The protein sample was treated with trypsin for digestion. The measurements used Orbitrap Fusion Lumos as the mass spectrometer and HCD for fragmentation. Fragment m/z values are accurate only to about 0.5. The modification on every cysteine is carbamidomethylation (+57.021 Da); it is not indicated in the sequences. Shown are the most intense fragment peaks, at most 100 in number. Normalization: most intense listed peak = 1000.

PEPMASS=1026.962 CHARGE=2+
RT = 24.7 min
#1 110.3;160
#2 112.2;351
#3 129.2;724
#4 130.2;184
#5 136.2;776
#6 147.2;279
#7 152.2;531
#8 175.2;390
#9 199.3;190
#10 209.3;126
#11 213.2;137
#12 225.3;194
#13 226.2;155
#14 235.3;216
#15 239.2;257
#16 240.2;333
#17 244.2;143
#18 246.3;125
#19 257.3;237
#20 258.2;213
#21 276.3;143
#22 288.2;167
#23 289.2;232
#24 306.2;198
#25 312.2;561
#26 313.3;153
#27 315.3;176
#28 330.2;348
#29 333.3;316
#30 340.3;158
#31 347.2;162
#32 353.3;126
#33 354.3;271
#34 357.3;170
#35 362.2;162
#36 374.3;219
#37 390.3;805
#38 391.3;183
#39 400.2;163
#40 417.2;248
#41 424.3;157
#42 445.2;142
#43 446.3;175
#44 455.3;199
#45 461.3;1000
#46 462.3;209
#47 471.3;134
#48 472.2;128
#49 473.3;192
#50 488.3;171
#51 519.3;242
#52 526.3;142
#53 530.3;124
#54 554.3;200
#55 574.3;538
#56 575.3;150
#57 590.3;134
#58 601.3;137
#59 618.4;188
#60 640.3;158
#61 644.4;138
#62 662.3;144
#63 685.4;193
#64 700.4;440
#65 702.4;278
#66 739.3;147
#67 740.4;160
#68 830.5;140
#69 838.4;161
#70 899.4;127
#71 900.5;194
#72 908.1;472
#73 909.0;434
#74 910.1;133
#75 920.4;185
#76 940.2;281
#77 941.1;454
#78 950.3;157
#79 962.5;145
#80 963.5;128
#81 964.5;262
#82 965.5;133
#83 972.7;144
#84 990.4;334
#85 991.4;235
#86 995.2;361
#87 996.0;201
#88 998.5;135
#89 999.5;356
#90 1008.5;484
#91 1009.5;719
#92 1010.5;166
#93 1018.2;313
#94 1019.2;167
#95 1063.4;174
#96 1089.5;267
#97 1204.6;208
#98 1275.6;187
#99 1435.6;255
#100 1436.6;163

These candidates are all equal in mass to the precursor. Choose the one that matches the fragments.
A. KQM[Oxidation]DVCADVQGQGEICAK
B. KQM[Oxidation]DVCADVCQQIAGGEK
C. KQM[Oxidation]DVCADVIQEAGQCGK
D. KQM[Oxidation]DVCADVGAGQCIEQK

KQM[Oxidation]DVCADVCQQIAGGEK, choice B.

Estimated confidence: 0.99
Explained peaks:
y1	147.2
y2	276.3
y3	333.3
y4	390.3
y5	461.3
y6	574.3
y7	702.4
y8	830.5
y9	990.4
y10	1089.5
y11	1204.6
y12	1275.6
y13	1435.6
b2	257.3
b4	519.3
b5	618.4
b8	964.5
b9	1063.4
y1-H2O	129.2
y3-H2O	315.3
y7-NH3	685.4
b2-H2O	239.2
b2-NH3	240.2
b5-NH3	601.3
a5	590.3
prec-H2O²⁺	1018.2
y4 isotope	391.3
y5 isotope	462.3
y6 isotope	575.3
b8 isotope	965.5
y9 isotope	991.4
y13 isotope	1436.6